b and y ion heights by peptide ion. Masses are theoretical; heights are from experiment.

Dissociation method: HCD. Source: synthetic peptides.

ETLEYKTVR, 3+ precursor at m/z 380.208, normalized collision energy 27
175.119 18.0 = y1+ / 252.169 16.0 = y4++ / 274.187 18.0 = y2+ / 333.700 80.0 = y5++ / 344.182 4.0 = b3+ /
375.235 100.0 = y3+ / 398.222 44.0 = y6++ / 454.764 86.0 = y7++ / 503.330 44.0 = y4+ / 505.287 16.0 = y8++ /
666.393 42.0 = y5+ / 795.436 16.0 = y6+

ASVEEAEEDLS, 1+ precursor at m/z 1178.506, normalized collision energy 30
159.076 10.6 = b2+ / 258.145 18.8 = b3+ / 387.187 72.9 = b4+ / 516.230 100.0 = b5+ / 587.267 69.4 = b6+ /
663.283 12.9 = y6+ / 716.310 43.5 = b7+ / 845.352 16.5 = b8+ / 960.379 51.8 = b9+

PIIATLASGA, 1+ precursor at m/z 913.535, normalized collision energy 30
211.144 76.0 = b2+ / 324.228 100.0 = b3+ / 395.265 74.0 = b4+ / 496.313 68.8 = b5+ / 609.397 36.5 = b6+ /
680.434 32.3 = b7+

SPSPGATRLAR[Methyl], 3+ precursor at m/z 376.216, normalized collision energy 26
185.092 19.0 = b2+ / 189.135 3.0 = y1+ / 272.124 3.0 = b3+ / 351.224 2.0 = y6++ / 379.735 15.0 = y7++ /
428.262 100.0 = y8++ / 471.778 92.0 = y9++ / 520.304 17.0 = y10++

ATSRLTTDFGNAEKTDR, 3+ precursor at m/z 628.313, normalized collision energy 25
175.119 30.0 = y1+ / 260.148 9.0 = y4++ / 290.146 5.0 = y2+ / 315.682 9.0 = b6++ / 324.669 4.0 = y5++ /
360.188 13.0 = y6++ / 366.206 2.0 = b7++ / 391.194 20.0 = y3+ / 416.225 7.0 = b4+ / 417.209 18.0 = y7++ /
423.719 10.0 = b8++ / 445.720 27.0 = y8++ / 497.254 6.0 = b9++ / 519.254 100.0 = y9++ / 525.764 6.0 = b10++ /
529.309 29.0 = b5+ / 576.768 10.0 = y10++ / 582.786 5.0 = b11++ / 618.304 21.0 = b12++ / 627.291 9.0 = y11++ /
630.357 20.0 = b6+ / 648.331 30.0 = y5+ / 677.815 3.0 = y12++ / 719.368 19.0 = y6+ / 731.405 9.0 = b7+ /
797.397 2.0 = b15++ / 833.411 11.0 = y7+ / 846.432 69.0 = b8+ / 854.910 19.0 = b16++ / 855.924 4.0 = y15++ /
890.433 27.0 = y8+ / 993.500 7.0 = b9+ / 1037.501 8.0 = y9+ / 1050.521 10.0 = b10+ / 1152.528 5.0 = y10+ /
1164.564 5.0 = b11+ / 1235.601 2.0 = b12+ / 1253.576 2.0 = y11+ / 1364.644 4.0 = b13+

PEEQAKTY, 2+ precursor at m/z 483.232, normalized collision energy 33
182.081 100.0 = y1+ / 227.103 91.0 = b2+ / 283.129 82.0 = y2+ / 356.145 42.0 = b3+ / 411.224 33.0 = y3+ /
482.261 28.0 = y4+ / 484.204 42.0 = b4+ / 555.241 41.0 = b5+ / 610.320 11.0 = y5+ / 683.336 19.0 = b6+ /
739.362 40.0 = y6+ / 784.384 9.0 = b7+ / 868.405 63.0 = y7+

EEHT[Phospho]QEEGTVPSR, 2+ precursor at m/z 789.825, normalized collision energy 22
175.119 4.0 = y1+ / 359.204 100.0 = y3+ / 396.151 7.0 = b3+ / 458.272 15.0 = y4+ / 577.165 4.0 = b4+ /
616.341 17.0 = y6+ / 660.783 40.0 = y11++ / 705.224 4.0 = b5+ / 725.304 5.0 = y12++ / 745.384 13.0 = y7+ /
834.267 10.0 = b6+ / 874.427 13.0 = y8+ / 963.309 8.0 = b7+ / 1002.485 6.0 = y9+ / 1121.378 8.0 = b9+ /
1183.499 5.0 = y10+ / 1220.447 35.0 = b10+

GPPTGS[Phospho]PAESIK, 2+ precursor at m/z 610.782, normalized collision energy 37
147.113 36.0 = y1+ / 155.081 100.0 = b2+ / 252.134 8.0 = b3+ / 260.197 6.0 = y2+ / 347.229 22.0 = y3+ /
353.182 5.0 = b4+ / 476.271 13.0 = y4+ / 533.744 4.0 = y10++ / 582.271 7.0 = y11++ / 644.361 82.0 = y6+ /
811.360 4.0 = y7+ / 868.381 4.0 = y8+ / 1066.482 32.0 = y10+